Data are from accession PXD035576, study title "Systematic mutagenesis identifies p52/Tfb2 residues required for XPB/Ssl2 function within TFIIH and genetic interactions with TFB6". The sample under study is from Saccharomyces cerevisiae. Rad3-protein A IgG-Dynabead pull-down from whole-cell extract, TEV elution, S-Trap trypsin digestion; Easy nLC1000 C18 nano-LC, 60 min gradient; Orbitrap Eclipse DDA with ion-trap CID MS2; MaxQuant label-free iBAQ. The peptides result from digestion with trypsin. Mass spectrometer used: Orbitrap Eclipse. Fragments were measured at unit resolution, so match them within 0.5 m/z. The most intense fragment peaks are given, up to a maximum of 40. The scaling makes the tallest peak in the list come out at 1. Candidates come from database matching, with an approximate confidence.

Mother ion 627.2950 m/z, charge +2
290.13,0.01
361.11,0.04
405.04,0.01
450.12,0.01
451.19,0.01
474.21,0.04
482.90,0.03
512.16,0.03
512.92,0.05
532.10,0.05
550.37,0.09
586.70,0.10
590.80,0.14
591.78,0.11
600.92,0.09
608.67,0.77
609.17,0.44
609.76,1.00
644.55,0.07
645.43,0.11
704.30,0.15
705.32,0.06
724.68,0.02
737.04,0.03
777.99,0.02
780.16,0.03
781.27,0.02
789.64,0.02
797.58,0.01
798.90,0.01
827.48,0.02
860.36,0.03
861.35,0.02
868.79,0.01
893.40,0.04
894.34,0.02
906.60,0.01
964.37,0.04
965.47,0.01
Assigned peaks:
mz,ion
290.13,y2 +DR
361.11,y3 +A
474.21,y4 +L
704.30,y6 +MV
860.36,y8 +GV
512.16,y9^2+ +Y
780.16,b7
893.40,b8 +L
964.37,b9 +A
532.10,b5-H2O
705.32,y6 isotope
894.34,b8 isotope
965.47,b9 isotope
Best candidate: DDYGVMVLADR
Match confidence: fairly high
Modifications: none | Chemical formula: C53H84N14O19S | Calculated monoisotopic mass: 1252.5758 Da | Mass error: -0.3 ppm | Share of listed intensity explained: 15% | Backbone bonds with an ion: 6 of 10 | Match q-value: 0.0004 | Protein's organism: Saccharomyces cerevisiae